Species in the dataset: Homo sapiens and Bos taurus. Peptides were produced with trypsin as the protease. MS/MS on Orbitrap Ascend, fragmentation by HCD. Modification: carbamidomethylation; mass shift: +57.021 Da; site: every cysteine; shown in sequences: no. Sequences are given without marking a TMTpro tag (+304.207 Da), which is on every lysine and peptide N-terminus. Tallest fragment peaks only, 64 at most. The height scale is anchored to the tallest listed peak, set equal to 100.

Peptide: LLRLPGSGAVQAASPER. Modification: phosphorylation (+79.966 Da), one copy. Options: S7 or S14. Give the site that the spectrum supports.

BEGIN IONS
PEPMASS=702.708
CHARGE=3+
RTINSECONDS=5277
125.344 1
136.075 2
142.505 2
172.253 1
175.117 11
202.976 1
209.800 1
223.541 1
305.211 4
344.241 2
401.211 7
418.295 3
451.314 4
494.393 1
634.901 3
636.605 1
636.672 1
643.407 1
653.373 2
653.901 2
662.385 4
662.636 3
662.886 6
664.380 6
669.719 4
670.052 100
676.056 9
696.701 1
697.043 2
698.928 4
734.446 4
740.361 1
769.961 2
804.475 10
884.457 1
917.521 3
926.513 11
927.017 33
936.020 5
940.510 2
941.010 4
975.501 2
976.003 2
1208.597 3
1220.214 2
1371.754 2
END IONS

The evidence from b10²⁺ at 634.901, b11²⁺ at 698.928 and b12²⁺ at 734.446 fits S14 and not S7. The peptide is LLRLPGSGAVQAAS[Phospho]PER, with the modification on S14.

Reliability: 0.99
Assignments: 670.052 is p-H3PO4³⁺, 175.117 is y1, 804.475 is b14-H3PO4²⁺, 401.211 is y3, 734.446 is b12²⁺, 698.928 is b11²⁺, 305.211 is whole tag, 634.901 is b10²⁺, 418.295 is b1, 1208.597 is y13-H3PO4, 917.521 is b16-H3PO4²⁺, 697.043 is p-NH3³⁺, 344.241 is b3²⁺, 769.961 is b13²⁺, 740.361 is y7-H3PO4